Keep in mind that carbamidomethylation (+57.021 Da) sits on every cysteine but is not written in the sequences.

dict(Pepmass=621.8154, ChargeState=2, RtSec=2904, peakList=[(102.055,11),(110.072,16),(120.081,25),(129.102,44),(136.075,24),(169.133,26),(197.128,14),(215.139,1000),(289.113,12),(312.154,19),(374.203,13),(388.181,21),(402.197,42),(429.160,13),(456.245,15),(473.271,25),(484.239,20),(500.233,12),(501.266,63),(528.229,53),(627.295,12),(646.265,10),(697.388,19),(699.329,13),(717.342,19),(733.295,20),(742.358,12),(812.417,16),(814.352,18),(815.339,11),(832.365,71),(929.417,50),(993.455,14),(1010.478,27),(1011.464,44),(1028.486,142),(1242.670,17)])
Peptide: VSSNISEDPVPV
Estimated confidence: very strong, 99%
Lower-ranked matches: none found
Cleavages seen: 6 of 11
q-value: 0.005
Precursor neutral mass: 1241.616 Da
Order not fixed by the main ion series: V1-N4, S6-E7, P11-V12
Fragment matches: 215.139 -> y2 | 742.358 -> y7 | 388.181 -> b4 | 501.266 -> b5 | 717.342 -> b7 | 832.365 -> b8 | 929.417 -> b9 | 1028.486 -> b10 | 197.128 -> y2-H2O | 484.239 -> b5-NH3 | 699.329 -> b7-H2O | 814.352 -> b8-H2O | 815.339 -> b8-NH3 | 1010.478 -> b10-H2O | 1011.464 -> b10-NH3 | 473.271 -> a5 | 289.113 -> int SSN | 312.154 -> int DPV | 402.197 -> int SSNI | 429.160 -> int SEDP | 102.055 -> Imm-E

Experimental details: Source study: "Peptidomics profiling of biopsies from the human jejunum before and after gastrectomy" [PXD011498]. Taxonomy: Homo sapiens. Conditions of this sample: material: jejunum biopsy tissue; extract: peptides, guanidine HCl homogenate, acetonitrile precipitation, HLB solid phase extraction, reduced and alkylated. A protease was not used on the sample before the peptides were measured. Spectra from Q Exactive.